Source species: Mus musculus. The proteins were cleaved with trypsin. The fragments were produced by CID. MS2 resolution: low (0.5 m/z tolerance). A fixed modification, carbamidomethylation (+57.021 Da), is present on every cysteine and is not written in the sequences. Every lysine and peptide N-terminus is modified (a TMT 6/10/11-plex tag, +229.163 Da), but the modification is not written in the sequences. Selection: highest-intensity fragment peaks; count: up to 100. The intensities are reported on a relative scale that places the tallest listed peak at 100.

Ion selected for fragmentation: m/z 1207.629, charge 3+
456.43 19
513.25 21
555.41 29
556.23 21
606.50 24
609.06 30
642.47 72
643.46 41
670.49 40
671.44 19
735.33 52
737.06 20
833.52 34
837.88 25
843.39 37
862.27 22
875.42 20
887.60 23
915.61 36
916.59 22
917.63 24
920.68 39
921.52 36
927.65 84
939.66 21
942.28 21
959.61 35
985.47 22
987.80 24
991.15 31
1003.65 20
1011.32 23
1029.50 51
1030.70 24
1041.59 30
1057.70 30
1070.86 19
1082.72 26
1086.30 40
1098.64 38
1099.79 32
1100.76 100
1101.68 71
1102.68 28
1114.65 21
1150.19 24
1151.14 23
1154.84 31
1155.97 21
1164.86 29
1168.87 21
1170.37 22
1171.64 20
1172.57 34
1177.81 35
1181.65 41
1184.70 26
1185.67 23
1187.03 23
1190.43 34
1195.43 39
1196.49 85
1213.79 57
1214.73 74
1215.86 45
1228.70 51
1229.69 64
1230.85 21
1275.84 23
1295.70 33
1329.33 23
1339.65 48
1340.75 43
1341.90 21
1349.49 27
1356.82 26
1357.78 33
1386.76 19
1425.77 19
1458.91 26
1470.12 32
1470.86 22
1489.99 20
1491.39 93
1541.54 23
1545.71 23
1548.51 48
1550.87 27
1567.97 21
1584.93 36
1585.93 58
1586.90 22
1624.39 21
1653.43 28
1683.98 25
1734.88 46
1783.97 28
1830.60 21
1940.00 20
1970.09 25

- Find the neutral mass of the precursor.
  Computed: 3619.865 Da. Method: (m/z − 1.00728) × 3.

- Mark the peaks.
  1100.76 b8, 927.65 y15^2, 642.47 b4, 1101.68 b8 13C, 1213.79 b9, 1029.50 b7, 1228.70 y9, 670.49 y3, 1098.64 y18^2, 1584.93 y12, 915.61 b6, 833.52 y4, 1041.59 y17^2, 1057.70 y6, 1356.82 y10, 1082.72 b8-H2O, 1683.98 y13, 887.60 a6, 985.47 y16^2, 916.59 b6 13C, 1114.65 y7, 1171.64 y8, 1425.77 b11, 671.44 y3 13C, 456.43 b2

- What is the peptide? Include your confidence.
  LIADSWNAIPDNLDAVVDLQGGGHSYFFK 99%